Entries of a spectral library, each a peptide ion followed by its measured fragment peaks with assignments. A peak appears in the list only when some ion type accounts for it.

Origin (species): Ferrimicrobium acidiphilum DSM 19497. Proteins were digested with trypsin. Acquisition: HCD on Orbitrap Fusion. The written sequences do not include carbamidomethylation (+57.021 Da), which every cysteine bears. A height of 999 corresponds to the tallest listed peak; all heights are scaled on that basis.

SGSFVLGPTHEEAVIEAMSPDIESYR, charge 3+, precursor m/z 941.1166
243.1353 30 IE internal
314.1729 55 IEA internal
425.2127 36 y3
440.2159 92 y7²⁺
450.2337 41 a5
460.2197 31 b5-H2O
478.2304 77 b5
483.7317 63 y8²⁺
554.2543 39 y4
591.3116 59 b6
647.8121 53 b13-H2O²⁺
650.3095 31 y5-NH3
656.8143 210 b13²⁺
667.3420 114 y5
697.3461 57 b14-H2O²⁺
706.3491 223 b14²⁺
762.8907 108 b15²⁺
764.3568 45 y6-H2O
782.3744 53 y6
827.4128 226 b16²⁺
862.9326 127 b17²⁺
879.4233 999 y7
966.4565 829 y8
1097.4956 560 y9
1116.0245 73 y20²⁺
1168.5337 366 y10
1222.1029 34 y22²⁺
1241.5850 35 b12
1279.5624 68 y11-H2O
1297.5790 369 y11
1312.6216 176 b13
1410.6617 108 y12
1411.6835 502 b14
1524.7712 99 b15
1525.7766 112 b15+i
1653.8081 54 b16
1724.8601 46 b17
Assignment confidence: secure, 99%

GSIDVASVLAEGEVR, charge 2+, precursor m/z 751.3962
240.1345 105 b3-H2O
373.1728 196 b4
454.2370 83 b5-H2O
460.2519 138 y4
472.2439 170 b5
525.2724 90 b6-H2O
589.2947 204 y5
660.3348 399 y6
711.3678 116 b8-H2O
773.4174 780 y7
872.4923 176 y8
913.5061 95 b10
959.5178 836 y9
1030.5566 999 y10
1129.6245 155 y11
Assignment confidence: secure, 99%

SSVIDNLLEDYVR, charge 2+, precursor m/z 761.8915
175.1194 71 y1
229.1174 57 ID internal
246.1462 56 a3
256.1296 356 b3-H2O
274.1402 235 b3
552.2820 178 y4
599.2701 87 b6-NH3
681.3256 358 y5
729.3779 105 b7
794.4062 743 y6
907.4915 274 y7
1021.5311 389 y8
1136.5612 999 y9
1249.6464 508 y10
Assignment confidence: secure, 99%

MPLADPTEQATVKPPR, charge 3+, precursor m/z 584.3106
183.1492 103 PL-CO internal
201.1057 98 a2
211.1443 107 PL internal
229.1005 77 b2
282.1819 84 PLA internal
342.1854 178 b3
369.2251 334 y3
385.2312 43 a4
397.2087 131 PLAD internal
413.2202 58 b4
497.3213 119 y4
528.2507 113 b5
540.6324 883 y15³⁺
578.3124 60 parent-H2O³⁺
596.3909 104 y5
603.3369 78 y11-H2O²⁺
612.3439 999 y11²⁺
669.8585 422 y12²⁺
697.4383 192 y6
705.3758 771 y13²⁺
761.9178 516 y14²⁺
810.4448 497 y15²⁺
896.5397 64 y8
1223.6870 48 y11
Assignment confidence: secure, 99%